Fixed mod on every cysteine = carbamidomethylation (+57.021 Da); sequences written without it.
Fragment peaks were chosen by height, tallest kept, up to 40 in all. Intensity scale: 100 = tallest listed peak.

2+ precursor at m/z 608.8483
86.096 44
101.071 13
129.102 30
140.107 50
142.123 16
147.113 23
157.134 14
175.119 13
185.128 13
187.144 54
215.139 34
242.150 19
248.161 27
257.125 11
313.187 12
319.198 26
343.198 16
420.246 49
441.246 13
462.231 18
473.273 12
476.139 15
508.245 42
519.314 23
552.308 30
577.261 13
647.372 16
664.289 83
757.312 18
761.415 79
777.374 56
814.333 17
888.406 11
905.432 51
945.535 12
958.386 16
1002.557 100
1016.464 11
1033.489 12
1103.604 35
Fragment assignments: immonium L/I at 86.096 | immonium Q at 101.071 | y1-H2O at 129.102 | y1 at 147.113 | a2 at 187.144 | b2 at 215.139 | int. GK(prop) at 242.150 | y2 at 248.161 | y3 at 319.198 | int. TGK(prop) at 343.198 | y4 at 420.246 | y8++ at 473.273 | y5 at 519.314 | y10++ at 552.308 | y6 at 647.372 | y7 at 761.415 | y8 at 945.535 | y9 at 1002.557 | y10 at 1103.604
Ranked matches:
#1 ITGK(prop)NQVTATK [probable, 90%]
Error: -0.2 ppm
Matched intensity: 56%
Cleavages seen: 10 of 10
Source protein: Dihydrolipoyl dehydrogenase, mitochondrial (DLD, P09622)
Residues: 156-166
Species: Homo sapiens
Order not fixed by the main ion series: none

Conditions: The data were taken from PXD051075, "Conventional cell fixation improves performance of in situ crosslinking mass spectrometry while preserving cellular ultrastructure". The study covers Escherichia coli and Homo sapiens. Conditions of this sample: strain: A549; material: cells; treatment: no fixation; dose: 1 mM labeling reagent; time: 30 min labeling; medium: Ham's F-12K with 10% FBS. The digesting enzyme was trypsin. Mass spectrometer Orbitrap Eclipse, fragmentation HCD.